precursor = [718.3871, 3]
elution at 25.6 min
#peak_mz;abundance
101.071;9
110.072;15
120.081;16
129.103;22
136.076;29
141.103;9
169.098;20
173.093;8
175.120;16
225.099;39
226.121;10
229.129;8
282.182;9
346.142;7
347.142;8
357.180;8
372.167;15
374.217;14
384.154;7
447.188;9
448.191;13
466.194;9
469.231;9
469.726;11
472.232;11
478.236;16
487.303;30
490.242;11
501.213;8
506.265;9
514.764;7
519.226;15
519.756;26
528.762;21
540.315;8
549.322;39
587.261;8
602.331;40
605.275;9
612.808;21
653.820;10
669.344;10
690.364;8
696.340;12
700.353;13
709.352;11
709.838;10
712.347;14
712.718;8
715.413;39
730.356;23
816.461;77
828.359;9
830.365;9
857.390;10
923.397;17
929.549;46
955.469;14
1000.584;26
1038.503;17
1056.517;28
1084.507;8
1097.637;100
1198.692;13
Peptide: SHFKETPQTPALTLDIGAAR, 99%
Modified residues: none
Formula: C95H153N27O30
Mass error: +5.5 ppm
Share of listed intensity explained: 73%
Protein: Uncharacterized protein (DVU_2556, Q728P7)
Residues: 2-21
Organism: Nitratidesulfovibrio vulgaris
Neutral mass: 2152.139 Da
Stretches of unproven order: S1-H2, K4-T6, P7-Q8, G17-A19
Fragment ions:
101.071 imm. Q
110.072 imm. H
120.081 imm. F
141.103 int PA-CO
169.098 int PA
175.120 y1
225.099 b2
226.121 int PQ
229.129 y2-NH3
282.182 int PAL
357.180 int DIGA
372.167 b3
374.217 y4
469.231 b8-H2O 2+
469.726 b8-NH3 2+
478.236 b8 2+
487.303 y5
506.265 int FKET
519.756 b9-H2O 2+
528.762 b9 2+
540.315 y11-H2O 2+
549.322 y11 2+
602.331 y6
612.808 b11 2+
669.344 b12 2+
712.347 b6-H2O
712.718 precursor-NH3 3+
715.413 y7
730.356 b6
816.461 y8
929.549 y9
955.469 b8
1000.584 y10
1038.503 b9-H2O
1056.517 b9
1097.637 y11
1198.692 y12

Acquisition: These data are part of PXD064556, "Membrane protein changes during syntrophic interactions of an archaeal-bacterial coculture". Species listed for the study: Nitratidesulfovibrio vulgaris str. Hildenborough and Methanococcus maripaludis S2. The sample: material: whole cells; medium: CCMA medium, anaerobic, 37 °C; time: stationary phase. The sample was digested using trypsin. MS/MS on Orbitrap Exploris 480, fragmentation by HCD.